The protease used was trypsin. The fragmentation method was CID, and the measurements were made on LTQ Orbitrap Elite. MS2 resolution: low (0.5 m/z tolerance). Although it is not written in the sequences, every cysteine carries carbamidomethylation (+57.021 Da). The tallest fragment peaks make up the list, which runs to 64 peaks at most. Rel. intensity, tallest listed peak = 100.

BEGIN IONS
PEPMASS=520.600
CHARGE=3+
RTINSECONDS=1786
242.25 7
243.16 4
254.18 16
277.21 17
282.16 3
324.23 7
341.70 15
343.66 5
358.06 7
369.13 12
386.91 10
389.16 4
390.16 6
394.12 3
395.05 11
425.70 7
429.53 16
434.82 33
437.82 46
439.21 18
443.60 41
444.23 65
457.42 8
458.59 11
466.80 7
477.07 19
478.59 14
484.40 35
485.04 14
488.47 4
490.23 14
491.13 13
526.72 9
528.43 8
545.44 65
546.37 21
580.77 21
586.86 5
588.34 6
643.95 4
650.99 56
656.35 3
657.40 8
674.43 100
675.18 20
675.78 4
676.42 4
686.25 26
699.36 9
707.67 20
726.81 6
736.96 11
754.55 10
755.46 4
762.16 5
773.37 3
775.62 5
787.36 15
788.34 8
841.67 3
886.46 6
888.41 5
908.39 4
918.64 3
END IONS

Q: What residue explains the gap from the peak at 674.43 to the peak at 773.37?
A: The separation is 98.94, consistent with valine (V) at residue mass 99.07.

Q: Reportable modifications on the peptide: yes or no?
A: No reportable modification.

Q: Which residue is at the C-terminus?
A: Lysine, written K.

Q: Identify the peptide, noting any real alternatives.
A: SGNRDRTVQSPQSK (99%)

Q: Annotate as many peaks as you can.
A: {"674.43": "y6", "773.37": "y7", "437.82": "y8 2+", "736.96": "y13 2+", "686.25": "b6", "787.36": "b7", "886.46": "b8", "444.23": "b8 2+", "707.67": "b13 2+", "656.35": "y6-H2O", "657.40": "y6-NH3", "434.82": "y11 3+ or b8-H2O 2+", "788.34": "b7 isotope"}

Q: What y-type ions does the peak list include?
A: y6, y7, y8 and y13.

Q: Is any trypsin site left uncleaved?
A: The enzyme failed to cut after R4 and R6, giving a count of 2.

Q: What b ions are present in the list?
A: b6, b7, b8 and b13.